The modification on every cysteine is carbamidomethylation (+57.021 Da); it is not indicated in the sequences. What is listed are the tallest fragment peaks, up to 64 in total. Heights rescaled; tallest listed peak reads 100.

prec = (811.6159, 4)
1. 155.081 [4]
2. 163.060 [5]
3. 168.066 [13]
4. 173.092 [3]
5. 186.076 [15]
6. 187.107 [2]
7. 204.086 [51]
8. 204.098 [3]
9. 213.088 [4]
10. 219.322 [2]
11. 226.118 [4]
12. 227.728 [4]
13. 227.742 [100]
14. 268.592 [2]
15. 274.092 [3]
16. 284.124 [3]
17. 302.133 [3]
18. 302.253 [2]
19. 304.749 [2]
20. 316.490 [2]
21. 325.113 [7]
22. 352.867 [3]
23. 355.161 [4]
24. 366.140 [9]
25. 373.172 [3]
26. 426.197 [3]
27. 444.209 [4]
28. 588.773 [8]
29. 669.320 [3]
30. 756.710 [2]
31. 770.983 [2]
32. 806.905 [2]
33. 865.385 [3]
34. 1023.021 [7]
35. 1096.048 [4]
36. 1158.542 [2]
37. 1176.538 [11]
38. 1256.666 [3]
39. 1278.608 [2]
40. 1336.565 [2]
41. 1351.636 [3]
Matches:
* ATEAAPQPQEASGEAEATEQAPDVSEQADTSK (60%)
Neutral mass: 3242.434 Da
Matched peaks:
  155.08 b2-H2O
  173.09 b2
  284.12 b3-H2O
  302.13 b3
  355.16 b4-H2O
  373.17 b4
  426.20 b5-H2O
  444.21 b5
  588.77 y11++
  669.32 b7
  865.39 y8
  1176.54 y11

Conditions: The digest was prepared with trypsin. Ion dissociation was performed by HCD.